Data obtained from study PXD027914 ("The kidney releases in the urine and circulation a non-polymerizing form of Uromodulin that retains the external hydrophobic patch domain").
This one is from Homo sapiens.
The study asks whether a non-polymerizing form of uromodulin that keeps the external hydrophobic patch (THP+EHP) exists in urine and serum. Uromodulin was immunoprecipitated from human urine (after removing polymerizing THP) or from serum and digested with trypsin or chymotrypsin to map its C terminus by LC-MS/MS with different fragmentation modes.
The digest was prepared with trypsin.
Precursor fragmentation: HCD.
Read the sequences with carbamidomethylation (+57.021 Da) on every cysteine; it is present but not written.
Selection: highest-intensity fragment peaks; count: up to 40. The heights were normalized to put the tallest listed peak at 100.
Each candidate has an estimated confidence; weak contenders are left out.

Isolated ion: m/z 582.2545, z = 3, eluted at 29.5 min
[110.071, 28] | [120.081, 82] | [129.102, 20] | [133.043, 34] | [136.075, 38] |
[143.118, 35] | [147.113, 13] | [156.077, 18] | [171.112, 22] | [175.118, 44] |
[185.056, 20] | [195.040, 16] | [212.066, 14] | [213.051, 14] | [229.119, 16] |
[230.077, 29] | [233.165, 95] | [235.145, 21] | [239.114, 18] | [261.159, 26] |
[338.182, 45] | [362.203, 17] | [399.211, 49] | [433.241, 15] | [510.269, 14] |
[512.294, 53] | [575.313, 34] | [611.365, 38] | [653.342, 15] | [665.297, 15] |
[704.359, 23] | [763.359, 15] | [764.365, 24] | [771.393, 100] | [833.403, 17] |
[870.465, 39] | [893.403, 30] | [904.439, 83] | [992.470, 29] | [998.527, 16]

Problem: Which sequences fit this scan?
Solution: DNNGGCEQVCVLSHR
P(correct): 0.99

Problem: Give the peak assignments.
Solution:
y(1) +R 175.118
y(3) +SH 399.211
y(4) +L 512.294
y(5) +V 611.365
y(6) +C 771.393
y(7) +V 870.465
y(8) +Q 998.527
b(2) +DN 230.077
b(2)-H2O 212.066
b(2)-NH3 213.051
int. LSH 338.182
immonium H 110.071
immonium C(cam) 133.043